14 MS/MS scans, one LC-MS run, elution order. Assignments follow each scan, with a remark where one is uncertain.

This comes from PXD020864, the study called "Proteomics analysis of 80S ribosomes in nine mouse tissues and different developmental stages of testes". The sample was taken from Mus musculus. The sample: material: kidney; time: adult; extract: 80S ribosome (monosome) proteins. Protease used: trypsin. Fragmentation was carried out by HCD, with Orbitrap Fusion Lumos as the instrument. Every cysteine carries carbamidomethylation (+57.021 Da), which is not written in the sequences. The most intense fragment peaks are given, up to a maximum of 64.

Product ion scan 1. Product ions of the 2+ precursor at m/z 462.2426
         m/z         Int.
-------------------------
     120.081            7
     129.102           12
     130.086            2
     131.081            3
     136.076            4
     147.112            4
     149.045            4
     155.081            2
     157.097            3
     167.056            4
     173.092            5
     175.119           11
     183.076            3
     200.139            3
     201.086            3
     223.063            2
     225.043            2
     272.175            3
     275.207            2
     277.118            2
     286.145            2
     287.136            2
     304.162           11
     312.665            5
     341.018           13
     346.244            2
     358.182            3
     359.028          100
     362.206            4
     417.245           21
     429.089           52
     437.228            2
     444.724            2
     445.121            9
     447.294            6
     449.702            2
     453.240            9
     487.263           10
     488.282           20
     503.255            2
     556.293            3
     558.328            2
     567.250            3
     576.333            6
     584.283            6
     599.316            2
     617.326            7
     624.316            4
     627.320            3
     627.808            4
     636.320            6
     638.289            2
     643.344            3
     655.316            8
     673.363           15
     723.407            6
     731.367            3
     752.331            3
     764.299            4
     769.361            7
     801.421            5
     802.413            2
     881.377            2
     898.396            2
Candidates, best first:
- EAFETAKK (90%)
Molecular formula: C41H66N10O14
Matched intensity: 16%
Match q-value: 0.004
Source protein: Sorbitol dehydrogenase (Sord, Q64442)
Residues: 333-340
Order taken from the database: E1-A2
Peak assignments: 147.112 [y1 +K]; 275.207 [y2 +K]; 346.244 [y3 +A]; 447.294 [y4 +T]; 576.333 [y5 +E]; 723.407 [y6 +F]; 362.206 [y6²⁺]; 201.086 [b2 +EA]; 129.102 [y1-H2O]; 130.086 [y1-NH3]; 558.328 [y5-H2O]; 183.076 [b2-H2O]; 173.092 [a2]; 453.240 [prec-H2O²⁺]; 120.081 [imm(F)]

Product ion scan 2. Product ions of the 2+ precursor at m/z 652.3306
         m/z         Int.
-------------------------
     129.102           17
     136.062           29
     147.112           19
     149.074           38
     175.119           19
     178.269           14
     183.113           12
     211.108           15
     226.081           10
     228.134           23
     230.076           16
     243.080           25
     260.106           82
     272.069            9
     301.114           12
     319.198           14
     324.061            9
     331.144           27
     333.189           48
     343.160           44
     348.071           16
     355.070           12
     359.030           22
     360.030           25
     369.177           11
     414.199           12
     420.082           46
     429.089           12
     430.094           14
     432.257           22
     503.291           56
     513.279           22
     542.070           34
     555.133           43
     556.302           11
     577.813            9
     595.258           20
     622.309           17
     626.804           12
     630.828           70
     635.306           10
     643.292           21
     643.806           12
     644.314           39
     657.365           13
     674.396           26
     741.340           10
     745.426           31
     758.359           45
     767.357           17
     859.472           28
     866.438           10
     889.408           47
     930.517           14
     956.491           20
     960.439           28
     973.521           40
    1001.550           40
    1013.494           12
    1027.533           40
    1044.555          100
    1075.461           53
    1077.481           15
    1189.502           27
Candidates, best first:
- MQANNAK[Carbamyl]AVSAR (90%)
Molecular formula: C51H90N20O18S
Matched intensity: 35%
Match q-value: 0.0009
Source protein: Large ribosomal subunit protein eL29 (Rpl29, P47915)
Residues: 57-68
Order taken from the database: M1-Q2, S10-A11
Peak assignments: 175.119 [y1 +R]; 333.189 [y3 +SA]; 432.257 [y4 +V]; 503.291 [y5 +A]; 674.396 [y6 +K[Carbamyl]]; 745.426 [y7 +A]; 859.472 [y8 +N]; 973.521 [y9 +N]; 1044.555 [y10 +A]; 260.106 [b2 +MQ]; 331.144 [b3 +A]; 657.365 [y6-NH3]; 956.491 [y9-NH3]; 1027.533 [y10-NH3]; 243.080 [b2-NH3]

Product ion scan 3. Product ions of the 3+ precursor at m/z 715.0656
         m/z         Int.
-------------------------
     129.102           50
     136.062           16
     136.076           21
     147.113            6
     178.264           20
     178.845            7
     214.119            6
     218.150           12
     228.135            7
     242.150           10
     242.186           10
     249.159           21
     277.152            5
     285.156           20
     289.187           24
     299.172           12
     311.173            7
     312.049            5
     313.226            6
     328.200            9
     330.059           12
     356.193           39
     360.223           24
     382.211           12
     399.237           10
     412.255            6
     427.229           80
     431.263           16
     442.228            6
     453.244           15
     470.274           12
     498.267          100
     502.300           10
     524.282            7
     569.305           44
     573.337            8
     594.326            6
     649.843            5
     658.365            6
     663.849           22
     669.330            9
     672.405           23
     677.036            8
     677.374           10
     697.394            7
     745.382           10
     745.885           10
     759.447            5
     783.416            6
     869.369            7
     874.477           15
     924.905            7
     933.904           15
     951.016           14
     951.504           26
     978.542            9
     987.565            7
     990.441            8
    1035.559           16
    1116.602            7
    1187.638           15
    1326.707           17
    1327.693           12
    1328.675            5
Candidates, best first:
- IKANIIYPGHGPVIHNAEAK with an M+1 precursor (90%)
Molecular formula: C98H156N28O26
Matched intensity: 23%
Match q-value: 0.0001
Source protein: Endoribonuclease LACTB2 (Lactb2, Q99KR3)
Residues: 190-209
Order taken from the database: N4-I6, P8-H10, P12-I14, H15-E18
Peak assignments: 147.113 [y1 +K]; 218.150 [y2 +A]; 669.330 [y6]; 978.542 [y9 +PVI]; 1035.559 [y10 +G]; 1326.707 [y13 +PGH]; 663.849 [y13²⁺]; 745.382 [y14²⁺ +Y]; 951.016 [y18²⁺]; 677.036 [y19³⁺ +K]; 242.186 [b2 +IK]; 313.226 [b3 +A]; 129.102 [y1-H2O]; 136.076 [imm(Y)]; 677.374 [y19³⁺+i]; 745.885 [y14²⁺+i]

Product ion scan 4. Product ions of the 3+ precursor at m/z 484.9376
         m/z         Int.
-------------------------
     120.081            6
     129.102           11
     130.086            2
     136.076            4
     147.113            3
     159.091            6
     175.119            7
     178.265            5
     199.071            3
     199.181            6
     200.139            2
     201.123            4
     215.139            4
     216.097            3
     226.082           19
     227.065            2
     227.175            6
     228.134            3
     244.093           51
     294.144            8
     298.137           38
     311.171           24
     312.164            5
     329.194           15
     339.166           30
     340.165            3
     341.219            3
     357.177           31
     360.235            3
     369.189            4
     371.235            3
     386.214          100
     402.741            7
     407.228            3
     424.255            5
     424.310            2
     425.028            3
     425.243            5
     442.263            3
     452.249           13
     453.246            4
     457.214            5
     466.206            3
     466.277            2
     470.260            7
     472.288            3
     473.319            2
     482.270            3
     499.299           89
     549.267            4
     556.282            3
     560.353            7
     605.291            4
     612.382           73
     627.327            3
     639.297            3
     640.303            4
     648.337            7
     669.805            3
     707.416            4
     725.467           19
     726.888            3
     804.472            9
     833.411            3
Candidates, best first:
- KSDAFVPFSIGKR with an M+1 precursor (90%)
Molecular formula: C67H106N18O18
Matched intensity: 8%
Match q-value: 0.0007
Source protein: Cytochrome P450 2A4 (Cyp2a4, P15392)
Residues: 425-437
Order taken from the database: K1-F5, G11-K12
Peak assignments: 175.119 [y1 +R]; 360.235 [y3 +GK]; 473.319 [y4 +I]; 560.353 [y5 +S]; 707.416 [y6 +F]; 804.472 [y7 +P]; 402.741 [y7²⁺]; 549.267 [b5]; 648.337 [b6 +V]; 120.081 [imm(F)]

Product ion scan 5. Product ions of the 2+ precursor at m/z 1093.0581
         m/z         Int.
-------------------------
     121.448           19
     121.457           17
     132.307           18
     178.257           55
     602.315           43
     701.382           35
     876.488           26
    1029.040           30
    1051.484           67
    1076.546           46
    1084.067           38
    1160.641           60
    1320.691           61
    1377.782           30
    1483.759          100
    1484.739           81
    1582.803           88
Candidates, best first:
- KSSGEIVYCGQVFEKSPLR with an M+1 precursor (90%)
Molecular formula: C96H154N26O30S
Matched intensity: 38%
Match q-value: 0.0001
Source protein: Large ribosomal subunit protein eL20 (Rpl18a, P62717)
Residues: 56-74
Order taken from the database: K1-I6, G10-V12, F13-R19
Peak assignments: 876.488 [y7]; 1160.641 [y10 +GQV]; 1320.691 [y11 +C]; 1582.803 [y13 +VY]; 602.315 [b6]; 701.382 [b7 +V]

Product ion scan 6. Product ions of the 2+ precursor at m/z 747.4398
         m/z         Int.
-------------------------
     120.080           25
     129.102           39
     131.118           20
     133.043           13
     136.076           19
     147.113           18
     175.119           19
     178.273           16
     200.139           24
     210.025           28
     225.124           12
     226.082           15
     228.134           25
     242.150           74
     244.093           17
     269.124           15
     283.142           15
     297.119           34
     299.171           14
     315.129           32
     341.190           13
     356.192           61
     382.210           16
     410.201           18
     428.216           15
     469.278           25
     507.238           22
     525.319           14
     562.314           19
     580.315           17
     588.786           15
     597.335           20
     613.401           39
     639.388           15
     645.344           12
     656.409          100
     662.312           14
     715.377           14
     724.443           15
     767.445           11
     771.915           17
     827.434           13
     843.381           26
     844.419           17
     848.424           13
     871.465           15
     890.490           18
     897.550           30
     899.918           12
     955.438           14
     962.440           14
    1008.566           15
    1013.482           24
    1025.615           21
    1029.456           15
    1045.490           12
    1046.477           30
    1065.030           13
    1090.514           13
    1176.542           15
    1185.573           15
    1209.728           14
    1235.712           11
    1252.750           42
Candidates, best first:
- LQNLQLQPGKAK[Carbamyl]L (20%)
- LQNLQLQPGK[Carbamyl]AKL (15%)
Peak assignments, taking the likeliest candidate: 656.409 [y6]; 897.550 [y8 +LQ]; 1025.615 [y9 +Q]; 242.150 [b2 +LQ]; 356.192 [b3 +N]; 469.278 [b4 +L]; 597.335 [b5 +Q]; 639.388 [y6-NH3]; 767.445 [y7-NH3]; 1235.712 [y11-NH3]; 225.124 [b2-NH3]; 580.315 [b5-NH3]; 283.142 [internal-QPG]

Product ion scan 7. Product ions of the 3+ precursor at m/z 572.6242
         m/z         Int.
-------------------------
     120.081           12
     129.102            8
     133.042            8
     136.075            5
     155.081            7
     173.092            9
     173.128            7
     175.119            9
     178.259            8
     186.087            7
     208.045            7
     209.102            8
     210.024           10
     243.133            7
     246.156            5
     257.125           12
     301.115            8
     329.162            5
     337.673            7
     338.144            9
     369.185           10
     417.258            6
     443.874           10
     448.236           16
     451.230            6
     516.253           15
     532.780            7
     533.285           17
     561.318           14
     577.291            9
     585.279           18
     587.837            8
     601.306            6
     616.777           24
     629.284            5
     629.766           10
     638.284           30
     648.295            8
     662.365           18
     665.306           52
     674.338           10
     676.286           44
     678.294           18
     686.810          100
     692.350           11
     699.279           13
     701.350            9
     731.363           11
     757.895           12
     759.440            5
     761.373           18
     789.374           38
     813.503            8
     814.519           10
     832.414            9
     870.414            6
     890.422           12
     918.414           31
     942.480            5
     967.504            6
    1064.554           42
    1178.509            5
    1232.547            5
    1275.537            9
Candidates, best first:
- EALEAHPGTFTLCIR with an M+1 precursor (99%)
Molecular formula: C75H119N21O23S
Matched intensity: 22%
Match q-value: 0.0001
Source protein: 2-acylglycerol O-acyltransferase 1 (Mogat1, Q91ZV4)
Residues: 191-205
Order taken from the database: E1-A2, E4-A5, G8-F10, C13-I14
Peak assignments: 175.119 [y1 +R]; 448.236 [y3 +CI]; 561.318 [y4 +L]; 662.365 [y5 +T]; 967.504 [y8 +GTF]; 1064.554 [y9 +P]; 532.780 [y9²⁺]; 601.306 [y10²⁺ +H]; 701.350 [y12²⁺ +EA]; 757.895 [y13²⁺ +L]; 692.350 [y12-H2O²⁺]; 173.092 [a2]; 120.081 [imm(F)]; 133.042 [imm(C(cam))]; 533.285 [y9²⁺+i]

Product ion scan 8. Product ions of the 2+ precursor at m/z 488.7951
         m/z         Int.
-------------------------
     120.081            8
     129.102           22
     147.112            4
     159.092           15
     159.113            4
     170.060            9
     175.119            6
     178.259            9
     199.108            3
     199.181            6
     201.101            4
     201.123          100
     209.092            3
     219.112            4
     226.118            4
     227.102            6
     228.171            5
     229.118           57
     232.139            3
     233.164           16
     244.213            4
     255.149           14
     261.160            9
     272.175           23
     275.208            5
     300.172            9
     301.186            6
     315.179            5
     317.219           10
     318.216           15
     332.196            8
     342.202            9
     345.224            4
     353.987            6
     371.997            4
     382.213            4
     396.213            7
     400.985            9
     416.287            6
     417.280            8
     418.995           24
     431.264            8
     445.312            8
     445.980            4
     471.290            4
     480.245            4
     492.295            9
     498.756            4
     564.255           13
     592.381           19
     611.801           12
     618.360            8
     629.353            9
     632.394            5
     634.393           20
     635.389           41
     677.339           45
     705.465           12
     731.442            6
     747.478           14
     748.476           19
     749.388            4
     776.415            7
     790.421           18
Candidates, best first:
- DIIFAVK[Carbamyl]K (90%)
Molecular formula: C46H77N11O12
Matched intensity: 42%
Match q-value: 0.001
Source protein: Pyruvate dehydrogenase E1 component subunit beta, mitochondrial (Pdhb, Q9D051)
Residues: 348-355
Order taken from the database: D1-I2, F4-A5
Peak assignments: 147.112 [y1 +K]; 318.216 [y2 +K[Carbamyl]]; 417.280 [y3 +V]; 635.389 [y5 +FA]; 748.476 [y6 +I]; 229.118 [b2 +DI]; 342.202 [b3 +I]; 129.102 [y1-H2O]; 301.186 [y2-NH3]; 471.290 [y4-NH3]; 618.360 [y5-NH3]; 731.442 [y6-NH3]; 201.123 [a2]; 332.196 [internal-IFA]; 431.264 [internal-IFAV]; 120.081 [imm(F)]

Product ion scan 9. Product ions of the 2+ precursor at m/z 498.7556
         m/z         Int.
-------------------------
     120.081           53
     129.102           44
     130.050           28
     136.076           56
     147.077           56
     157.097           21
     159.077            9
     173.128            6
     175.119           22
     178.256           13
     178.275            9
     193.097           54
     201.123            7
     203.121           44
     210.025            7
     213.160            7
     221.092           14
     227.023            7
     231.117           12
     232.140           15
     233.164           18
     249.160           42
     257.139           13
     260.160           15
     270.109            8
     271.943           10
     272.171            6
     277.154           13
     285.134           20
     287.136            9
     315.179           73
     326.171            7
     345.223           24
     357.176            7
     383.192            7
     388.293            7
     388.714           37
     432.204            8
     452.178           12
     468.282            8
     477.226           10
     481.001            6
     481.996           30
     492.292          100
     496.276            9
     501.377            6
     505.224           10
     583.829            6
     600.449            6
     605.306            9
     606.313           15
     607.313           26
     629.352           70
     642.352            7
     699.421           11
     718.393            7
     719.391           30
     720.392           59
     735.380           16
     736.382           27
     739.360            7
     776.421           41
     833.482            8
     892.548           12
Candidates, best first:
- GYFHFIGR (99%)
Molecular formula: C49H65N13O10
Matched intensity: 46%
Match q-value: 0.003
Source protein: Acyl-coenzyme A synthetase ACSM2, mitochondrial (Acsm2, Q8K0L3)
Residues: 455-462
Order taken from the database: G1-Y2
Peak assignments: 175.119 [y1 +R]; 232.140 [y2 +G]; 345.223 [y3 +I]; 492.292 [y4 +F]; 629.352 [y5 +H]; 315.179 [y5²⁺]; 776.421 [y6 +F]; 388.714 [y6²⁺]; 221.092 [b2 +GY]; 505.224 [b4 +FH]; 383.192 [b6²⁺ +FI]; 193.097 [a2]; 477.226 [a4]; 257.139 [internal-FH-CO]; 285.134 [internal-FH]; 432.204 [internal-FHF]; 120.081 [imm(F)]; 136.076 [imm(Y)]

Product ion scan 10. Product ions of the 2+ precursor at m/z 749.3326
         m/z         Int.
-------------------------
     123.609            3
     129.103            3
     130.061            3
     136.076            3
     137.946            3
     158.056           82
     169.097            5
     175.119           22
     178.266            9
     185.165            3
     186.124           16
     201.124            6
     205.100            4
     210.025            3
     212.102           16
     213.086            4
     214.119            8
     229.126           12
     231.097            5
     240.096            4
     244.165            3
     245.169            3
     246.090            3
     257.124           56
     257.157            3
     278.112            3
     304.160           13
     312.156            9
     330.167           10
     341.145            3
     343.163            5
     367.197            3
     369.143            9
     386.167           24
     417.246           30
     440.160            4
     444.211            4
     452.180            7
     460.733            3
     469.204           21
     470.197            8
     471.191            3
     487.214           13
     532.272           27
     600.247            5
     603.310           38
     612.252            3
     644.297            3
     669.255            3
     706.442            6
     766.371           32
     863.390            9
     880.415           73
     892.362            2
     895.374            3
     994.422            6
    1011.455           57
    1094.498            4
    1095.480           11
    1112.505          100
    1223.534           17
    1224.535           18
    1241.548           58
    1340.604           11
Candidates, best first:
- [Carbamyl]-NVETMNYADIER (90%)
Molecular formula: C61H96N18O24S
Matched intensity: 84%
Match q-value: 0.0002
Source protein: Dihydrolipoyllysine-residue succinyltransferase component of 2-oxoglutarate dehydrogenase complex, mitochondrial (Dlst, Q9D2G2)
Residues: 335-346
Order taken from the database: none
Peak assignments: 175.119 [y1 +R]; 304.160 [y2 +E]; 417.246 [y3 +I]; 532.272 [y4 +D]; 603.310 [y5 +A]; 766.371 [y6 +Y]; 880.415 [y7 +N]; 1011.455 [y8 +M]; 1112.505 [y9 +T]; 1241.548 [y10 +E]; 1340.604 [y11 +V]; 158.056 [b1 +[Carbamyl]-N]; 257.124 [b2 +V]; 386.167 [b3 +E]; 487.214 [b4 +T]; 863.390 [y7-NH3]; 994.422 [y8-NH3]; 1094.498 [y9-H2O]; 1095.480 [y9-NH3]; 1223.534 [y10-H2O]; 240.096 [b2-NH3]; 369.143 [b3-NH3]; 469.204 [b4-H2O]; 600.247 [b5-H2O]; 130.061 [a1]; 229.126 [a2]; 213.086 [internal-ET-H2O]; 231.097 [internal-ET]; 246.090 [internal-MN]; 278.112 [internal-NY]; 312.156 [internal-VET-H2O]; 330.167 [internal-VET]; 136.076 [imm(Y)]; 1224.535 [y10-H2O+i]

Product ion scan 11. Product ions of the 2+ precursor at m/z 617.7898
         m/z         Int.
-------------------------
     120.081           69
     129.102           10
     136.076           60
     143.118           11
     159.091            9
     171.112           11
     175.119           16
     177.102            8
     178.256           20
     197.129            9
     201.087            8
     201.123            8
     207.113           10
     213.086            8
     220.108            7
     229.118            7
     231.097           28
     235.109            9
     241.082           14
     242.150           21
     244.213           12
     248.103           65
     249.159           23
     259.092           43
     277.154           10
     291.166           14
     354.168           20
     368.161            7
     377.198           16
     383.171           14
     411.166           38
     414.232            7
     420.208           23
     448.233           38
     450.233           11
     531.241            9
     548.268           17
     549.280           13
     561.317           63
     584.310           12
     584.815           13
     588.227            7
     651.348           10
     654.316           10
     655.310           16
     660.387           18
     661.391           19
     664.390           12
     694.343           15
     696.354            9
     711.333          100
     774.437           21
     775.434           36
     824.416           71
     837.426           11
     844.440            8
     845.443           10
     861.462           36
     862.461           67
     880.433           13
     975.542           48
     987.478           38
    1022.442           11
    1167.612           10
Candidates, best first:
- [Carbamyl]-GFYIYQEGSK (80%)
Peak assignments: 291.166 [y3 +GSK]; 420.208 [y4 +E]; 548.268 [y5 +Q]; 711.333 [y6 +Y]; 824.416 [y7 +I]; 987.478 [y8 +Y]; 248.103 [b2 +[Carbamyl]-GF]; 411.166 [b3 +Y]; 129.102 [y1-H2O]; 531.241 [y5-NH3]; 220.108 [a2]; 383.171 [a3]; 120.081 [imm(F)]; 136.076 [imm(Y)]

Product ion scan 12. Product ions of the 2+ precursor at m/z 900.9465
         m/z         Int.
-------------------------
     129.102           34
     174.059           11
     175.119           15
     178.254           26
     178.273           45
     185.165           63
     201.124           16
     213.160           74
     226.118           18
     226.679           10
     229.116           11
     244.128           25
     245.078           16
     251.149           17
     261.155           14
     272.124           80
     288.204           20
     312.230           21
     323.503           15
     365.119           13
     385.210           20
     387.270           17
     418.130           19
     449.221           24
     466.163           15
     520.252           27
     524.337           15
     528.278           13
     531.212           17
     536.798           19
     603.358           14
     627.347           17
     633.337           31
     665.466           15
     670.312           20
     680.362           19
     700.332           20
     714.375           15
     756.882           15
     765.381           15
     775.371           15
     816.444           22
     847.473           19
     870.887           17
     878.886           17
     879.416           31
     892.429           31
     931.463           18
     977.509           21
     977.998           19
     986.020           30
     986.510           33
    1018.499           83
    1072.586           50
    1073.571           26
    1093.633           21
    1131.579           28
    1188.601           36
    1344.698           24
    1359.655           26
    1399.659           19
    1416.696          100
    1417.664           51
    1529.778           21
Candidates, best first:
- [Carbamyl]-DILGGNGISDEYHVIR (85%)
Molecular formula: C77H121N23O27
Matched intensity: 39%
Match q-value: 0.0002
Source protein: Glutaryl-CoA dehydrogenase, mitochondrial (Gcdh, Q60759)
Residues: 387-402
Order taken from the database: D1-I2, G5-N6, E11-Y12
Peak assignments: 175.119 [y1 +R]; 288.204 [y2 +I]; 387.270 [y3 +V]; 524.337 [y4 +H]; 816.444 [y6 +EY]; 931.463 [y7 +D]; 1018.499 [y8 +S]; 1131.579 [y9 +I]; 1188.601 [y10 +G]; 1359.655 [y12 +GN]; 1416.696 [y13 +G]; 1529.778 [y14 +L]; 765.381 [y14²⁺]; 272.124 [b2 +[Carbamyl]-DI]; 385.210 [b3 +L]; 670.312 [b7]; 1399.659 [y13-NH3]; 700.332 [y13-NH3²⁺]; 756.882 [y14-NH3²⁺]; 244.128 [a2]; 892.429 [prec-NH3²⁺]

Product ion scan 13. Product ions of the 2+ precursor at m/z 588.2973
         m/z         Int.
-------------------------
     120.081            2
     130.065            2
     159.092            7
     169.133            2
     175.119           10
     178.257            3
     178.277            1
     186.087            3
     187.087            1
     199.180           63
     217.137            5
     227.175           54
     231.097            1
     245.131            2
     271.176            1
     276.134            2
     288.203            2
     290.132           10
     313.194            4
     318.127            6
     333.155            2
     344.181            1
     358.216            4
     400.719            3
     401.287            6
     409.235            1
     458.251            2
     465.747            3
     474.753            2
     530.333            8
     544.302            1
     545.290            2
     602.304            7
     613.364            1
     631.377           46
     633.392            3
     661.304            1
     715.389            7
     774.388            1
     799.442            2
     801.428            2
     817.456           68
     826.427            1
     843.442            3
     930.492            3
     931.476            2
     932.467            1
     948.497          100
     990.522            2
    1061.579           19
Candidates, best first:
- [Carbamyl]-AAFQLGSPWR (40%)
Peak assignments: 175.119 [y1 +R]; 458.251 [y3 +PW]; 545.290 [y4 +S]; 602.304 [y5 +G]; 715.389 [y6 +L]; 843.442 [y7 +Q]; 990.522 [y8 +F]; 186.087 [b2 +[Carbamyl]-AA]; 333.155 [b3 +F]; 826.427 [y7-NH3]; 120.081 [imm(F)]; 159.092 [imm(W)]

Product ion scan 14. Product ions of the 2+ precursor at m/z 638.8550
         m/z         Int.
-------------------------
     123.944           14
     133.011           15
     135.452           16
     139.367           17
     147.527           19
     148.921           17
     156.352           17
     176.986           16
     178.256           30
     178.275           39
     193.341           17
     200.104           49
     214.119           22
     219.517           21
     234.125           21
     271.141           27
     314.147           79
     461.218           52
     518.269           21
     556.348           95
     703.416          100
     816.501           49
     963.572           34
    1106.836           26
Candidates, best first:
- [Carbamyl]-GVNFLFPIQAK (90%)
Molecular formula: C61H93N15O15
Matched intensity: 59%
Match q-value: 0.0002
Source protein: Nucleolar RNA helicase 2 (Ddx21, Q9JIK5)
Residues: 277-287
Order taken from the database: G1-V2, P7-K11
Peak assignments: 556.348 [y5]; 703.416 [y6 +F]; 816.501 [y7 +L]; 963.572 [y8 +F]; 200.104 [b2 +[Carbamyl]-GV]; 314.147 [b3 +N]; 461.218 [b4 +F]; 214.119 [internal-VN]